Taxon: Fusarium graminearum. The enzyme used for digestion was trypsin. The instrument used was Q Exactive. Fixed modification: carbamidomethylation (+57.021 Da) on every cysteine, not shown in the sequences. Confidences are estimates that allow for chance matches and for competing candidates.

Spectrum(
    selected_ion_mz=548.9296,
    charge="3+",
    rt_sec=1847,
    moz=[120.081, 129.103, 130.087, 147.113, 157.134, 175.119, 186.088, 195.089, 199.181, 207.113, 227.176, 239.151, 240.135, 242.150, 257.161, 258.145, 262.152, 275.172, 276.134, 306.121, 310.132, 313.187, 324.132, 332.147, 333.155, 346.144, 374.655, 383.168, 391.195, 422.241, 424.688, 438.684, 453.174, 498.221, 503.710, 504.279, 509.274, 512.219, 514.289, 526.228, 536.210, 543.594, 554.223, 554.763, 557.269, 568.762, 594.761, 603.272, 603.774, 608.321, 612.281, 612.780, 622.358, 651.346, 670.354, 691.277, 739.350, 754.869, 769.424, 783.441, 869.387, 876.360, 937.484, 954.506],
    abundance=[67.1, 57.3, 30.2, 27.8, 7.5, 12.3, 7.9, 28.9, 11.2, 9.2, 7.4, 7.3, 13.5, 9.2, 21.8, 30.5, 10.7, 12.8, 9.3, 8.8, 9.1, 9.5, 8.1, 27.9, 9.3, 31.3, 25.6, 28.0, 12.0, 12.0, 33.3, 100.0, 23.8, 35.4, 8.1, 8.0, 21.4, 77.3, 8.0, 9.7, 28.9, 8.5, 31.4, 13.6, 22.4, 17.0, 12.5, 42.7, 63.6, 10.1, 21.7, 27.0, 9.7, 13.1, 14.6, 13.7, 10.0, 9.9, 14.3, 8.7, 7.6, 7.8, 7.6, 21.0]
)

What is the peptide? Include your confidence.
HGEETHGQFLSFQK (very high)

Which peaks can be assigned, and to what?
{"y1": 147.113, "y2": 275.172, "y3": 422.241, "y4": 509.274, "y5": 622.358, "y6": 769.424, "y8": 954.506, "b2": 195.089, "b3": 324.132, "b4": 453.174, "b5": 554.223, "b6": 691.277, "b6^2+": 346.144, "b7^2+": 374.655, "b8": 876.360, "b8^2+": 438.684, "b9^2+": 512.219, "b10^2+": 568.762, "b11^2+": 612.281, "y1-H2O": 129.103, "y1-NH3": 130.087, "y2-H2O": 257.161, "y2-NH3": 258.145, "y8-NH3": 937.484, "b3-H2O": 306.121, "b5-H2O": 536.210, "b9-NH3^2+": 503.710, "b11-H2O^2+": 603.272, "a5": 526.228, "internal GQ": 186.088, "internal QF": 276.134, "internal GQF": 333.155, "Imm-F": 120.081, "b11-H2O^2+ isotope": 603.774, "b11^2+ isotope": 612.780}

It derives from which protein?
Uncharacterized protein (FUG_LOCUS230215, A0A2H3G7M4, Gibberella zeae), residues 293 to 306.

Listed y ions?
y1, y2, y3, y4, y5, y6 and y8.

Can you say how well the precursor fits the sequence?
Expected m/z 548.9303; deviation -1.4 ppm.